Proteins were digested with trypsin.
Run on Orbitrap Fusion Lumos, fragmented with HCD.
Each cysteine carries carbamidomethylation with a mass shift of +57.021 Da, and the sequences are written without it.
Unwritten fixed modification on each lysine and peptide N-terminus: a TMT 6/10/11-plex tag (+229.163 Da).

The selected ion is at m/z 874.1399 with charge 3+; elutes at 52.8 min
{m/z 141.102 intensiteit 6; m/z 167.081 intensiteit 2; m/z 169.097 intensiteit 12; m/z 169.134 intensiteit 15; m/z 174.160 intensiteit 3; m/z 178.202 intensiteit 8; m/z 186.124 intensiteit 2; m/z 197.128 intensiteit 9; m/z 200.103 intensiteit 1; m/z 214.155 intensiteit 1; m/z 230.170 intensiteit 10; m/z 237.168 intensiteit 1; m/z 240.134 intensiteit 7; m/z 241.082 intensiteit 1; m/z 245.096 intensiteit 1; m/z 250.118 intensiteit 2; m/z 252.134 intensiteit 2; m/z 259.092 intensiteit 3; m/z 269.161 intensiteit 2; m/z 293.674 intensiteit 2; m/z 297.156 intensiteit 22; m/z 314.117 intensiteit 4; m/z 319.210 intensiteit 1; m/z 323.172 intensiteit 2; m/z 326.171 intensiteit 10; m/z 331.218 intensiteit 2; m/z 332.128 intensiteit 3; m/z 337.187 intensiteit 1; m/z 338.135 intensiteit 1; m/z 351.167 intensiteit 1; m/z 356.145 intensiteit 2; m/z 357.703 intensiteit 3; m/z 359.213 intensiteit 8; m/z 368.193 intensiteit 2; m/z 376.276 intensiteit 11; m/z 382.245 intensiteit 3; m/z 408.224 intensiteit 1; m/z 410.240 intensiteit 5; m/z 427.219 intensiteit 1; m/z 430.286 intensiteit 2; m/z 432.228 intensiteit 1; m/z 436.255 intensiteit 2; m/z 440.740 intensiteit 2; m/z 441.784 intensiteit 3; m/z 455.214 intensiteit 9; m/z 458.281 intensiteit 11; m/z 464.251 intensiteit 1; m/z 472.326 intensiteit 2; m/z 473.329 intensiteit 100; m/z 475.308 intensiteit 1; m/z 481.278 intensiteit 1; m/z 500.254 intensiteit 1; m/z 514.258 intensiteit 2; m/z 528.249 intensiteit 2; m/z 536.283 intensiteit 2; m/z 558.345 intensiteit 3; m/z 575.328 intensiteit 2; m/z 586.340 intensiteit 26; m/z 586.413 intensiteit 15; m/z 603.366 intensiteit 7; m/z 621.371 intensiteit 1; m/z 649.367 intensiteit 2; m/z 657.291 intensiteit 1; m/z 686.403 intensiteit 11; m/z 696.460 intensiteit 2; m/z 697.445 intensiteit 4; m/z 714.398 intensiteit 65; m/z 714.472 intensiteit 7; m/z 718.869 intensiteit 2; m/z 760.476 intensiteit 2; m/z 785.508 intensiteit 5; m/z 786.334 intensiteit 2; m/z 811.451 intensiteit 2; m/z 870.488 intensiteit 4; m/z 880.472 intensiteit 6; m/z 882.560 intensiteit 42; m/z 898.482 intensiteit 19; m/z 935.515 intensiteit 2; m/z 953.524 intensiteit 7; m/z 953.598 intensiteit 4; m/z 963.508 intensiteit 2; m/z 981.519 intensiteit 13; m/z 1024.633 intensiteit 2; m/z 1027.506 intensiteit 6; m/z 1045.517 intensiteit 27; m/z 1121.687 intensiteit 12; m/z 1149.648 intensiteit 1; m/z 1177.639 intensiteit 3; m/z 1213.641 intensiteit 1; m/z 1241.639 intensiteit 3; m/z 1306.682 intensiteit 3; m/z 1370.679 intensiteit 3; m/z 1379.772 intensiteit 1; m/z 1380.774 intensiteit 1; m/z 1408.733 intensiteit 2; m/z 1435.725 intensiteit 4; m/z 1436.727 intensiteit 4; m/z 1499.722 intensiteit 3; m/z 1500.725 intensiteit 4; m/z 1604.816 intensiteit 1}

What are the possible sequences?
- EVQQPSM[Oxidation]PVEEPAAPAQLPK (confidence 0.99)

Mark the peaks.
| m/z | ion |
|---|---|
| 376.276 | y1 +K |
| 473.329 | y2 +P |
| 237.168 | y2^2+ |
| 586.413 | y3 +L |
| 714.472 | y4 +Q |
| 785.508 | y5 +A |
| 882.560 | y6 +P |
| 441.784 | y6^2+ |
| 953.598 | y7 +A |
| 1024.633 | y8 +A |
| 1121.687 | y9 +P |
| 1379.772 | y11 +EE |
| 359.213 | b1 +E |
| 458.281 | b2 +V |
| 586.340 | b3 +Q |
| 714.398 | b4 +Q |
| 811.451 | b5 +P |
| 898.482 | b6 +S |
| 1045.517 | b7 +M[Oxidation] |
| 1241.639 | b9 +PV |
| 1370.679 | b10 +E |
| 1499.722 | b11 +E |
| 696.460 | y4-H2O |
| 697.445 | y4-NH3 |
| 880.472 | b6-H2O |
| 981.519 | b7-CH4SO |
| 1027.506 | b7-H2O |
| 1177.639 | b9-CH4SO |
| 1306.682 | b10-CH4SO |
| 1435.725 | b11-CH4SO |
| 331.218 | a1 |
| 430.286 | a2 |
| 558.345 | a3 |
| 686.403 | a4 |
| 870.488 | a6 |
| 1213.641 | a9 |
| 141.102 | int. PA-CO |
| 169.097 | int. PA |
| 169.134 | int. PV-CO |
| 197.128 | int. PV |
| 200.103 | int. AQ |
| 240.134 | int. PAA |
| 241.082 | int. EE-H2O |
| 245.096 | int. M[Oxidation]P |
| 259.092 | int. EE |
| 297.156 | int. PAQ |
| 314.117 | int. PSM[Oxidation]-H2O |
| 326.171 | int. PVE |
| 332.128 | int. PSM[Oxidation] |
| 337.187 | int. PAAP |
| 338.135 | int. EEP-H2O |
| 356.145 | int. EEP |
| 368.193 | int. APAQ |
| 408.224 | int. PAAPA |
| 410.240 | int. PAQL |
| 455.214 | int. PVEE |
| 528.249 | int. PSM[Oxidation]PV |
| 536.283 | int. PAAPAQ |
| 657.291 | int. PSM[Oxidation]PVE |
| 230.170 | intact tag |
| 1380.774 | y11 isotope |
| 1436.727 | b11-CH4SO isotope |
| 1500.725 | b11 isotope |

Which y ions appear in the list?
y1, y2, y3, y4, y5, y6, y7, y8, y9 and y11.

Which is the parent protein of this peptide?
Hematopoietic lineage cell-specific protein (Hcls1, P49710), residues 277 to 296.

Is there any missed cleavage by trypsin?
It has none.